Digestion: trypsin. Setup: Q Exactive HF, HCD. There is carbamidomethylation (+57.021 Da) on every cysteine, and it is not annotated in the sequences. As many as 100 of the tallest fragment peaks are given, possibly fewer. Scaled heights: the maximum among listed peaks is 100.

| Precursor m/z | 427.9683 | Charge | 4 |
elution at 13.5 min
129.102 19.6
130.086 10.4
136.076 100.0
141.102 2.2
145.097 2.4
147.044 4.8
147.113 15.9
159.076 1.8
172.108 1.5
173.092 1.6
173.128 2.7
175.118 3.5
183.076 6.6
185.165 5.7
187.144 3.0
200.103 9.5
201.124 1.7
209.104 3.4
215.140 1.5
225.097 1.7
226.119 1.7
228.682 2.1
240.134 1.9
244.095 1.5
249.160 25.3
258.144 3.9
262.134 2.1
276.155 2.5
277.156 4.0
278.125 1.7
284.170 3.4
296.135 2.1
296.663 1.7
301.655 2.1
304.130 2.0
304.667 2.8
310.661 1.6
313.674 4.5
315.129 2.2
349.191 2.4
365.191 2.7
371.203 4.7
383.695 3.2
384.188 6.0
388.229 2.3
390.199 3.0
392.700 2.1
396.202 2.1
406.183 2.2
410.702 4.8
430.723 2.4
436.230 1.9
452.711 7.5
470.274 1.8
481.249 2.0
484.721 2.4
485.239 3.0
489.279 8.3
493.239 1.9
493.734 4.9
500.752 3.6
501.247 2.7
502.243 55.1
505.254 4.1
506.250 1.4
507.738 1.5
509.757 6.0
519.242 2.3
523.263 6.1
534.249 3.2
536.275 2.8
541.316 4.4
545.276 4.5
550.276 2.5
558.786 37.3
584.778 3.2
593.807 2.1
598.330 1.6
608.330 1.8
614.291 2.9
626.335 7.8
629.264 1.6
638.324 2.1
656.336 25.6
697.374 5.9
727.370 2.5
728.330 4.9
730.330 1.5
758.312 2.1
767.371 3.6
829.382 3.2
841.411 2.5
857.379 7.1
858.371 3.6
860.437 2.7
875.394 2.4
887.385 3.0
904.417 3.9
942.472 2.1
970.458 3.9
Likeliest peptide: VQHASPAGTYAHTVNR
P(correct): 0.99
Other contenders: nothing close
Modifications: none
Mass error: -0.0 ppm
Matched intensity: 35%
Bond coverage: 12 of 15
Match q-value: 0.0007
Measured neutral mass: 1707.844 Da
Order taken from the database: V1-H3, V14-N15
Marked peaks:
mz,ion
175.118,y1
388.229,y3
489.279,y4
626.335,y5
313.674,y5^2
697.374,y6
349.191,y6^2
860.437,y7
430.723,y7^2
481.249,y8^2
509.757,y9^2
545.276,y10^2
593.807,y11^2
396.202,y11^3
365.191,b3
436.230,b4
523.263,b5
262.134,b5^2
310.661,b6^2
371.203,y3-NH3
608.330,y5-H2O
304.667,y5-H2O^2
500.752,y9-H2O^2
501.247,y9-NH3^2
536.275,y10-H2O^2
505.254,b5-H2O
301.655,b6-H2O^2
226.119,int PAG
278.125,int HAS-H2O
296.135,int HAS
136.076,Y immonium